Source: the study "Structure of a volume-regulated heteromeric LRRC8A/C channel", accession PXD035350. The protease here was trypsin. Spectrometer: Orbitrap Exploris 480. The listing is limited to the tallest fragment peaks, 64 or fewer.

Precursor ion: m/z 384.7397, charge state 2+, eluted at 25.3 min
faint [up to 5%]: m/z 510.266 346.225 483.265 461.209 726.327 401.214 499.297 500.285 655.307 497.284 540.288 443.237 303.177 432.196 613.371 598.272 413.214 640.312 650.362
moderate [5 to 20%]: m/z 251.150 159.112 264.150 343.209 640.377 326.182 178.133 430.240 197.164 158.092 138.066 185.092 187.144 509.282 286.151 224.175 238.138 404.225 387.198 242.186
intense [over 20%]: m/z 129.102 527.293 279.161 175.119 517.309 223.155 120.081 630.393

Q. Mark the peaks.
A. y(1) +R (175.119), y(3) +PA (343.209), y(4) +S (430.240), y(5) +P (527.293), y(5)++ (264.150), y(6) +L (640.377), b(2) +KL (242.186), y(1)-NH3 (158.092), y(3)-NH3 (326.182), y(4)-NH3 (413.214), y(5)-H2O (509.282), y(5)-NH3 (510.266), b(2)-H2O (224.175)

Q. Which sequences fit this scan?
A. KLPSPAR (confidence 0.99)

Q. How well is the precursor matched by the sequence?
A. Referenced to the computed m/z of 384.7400, the error is -0.7 ppm.

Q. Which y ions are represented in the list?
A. y1, y3, y4, y5 and y6.

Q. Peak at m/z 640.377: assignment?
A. m/z 640.377 corresponds to y(6), i.e. the last 6 residues (LPSPAR), charge 1+.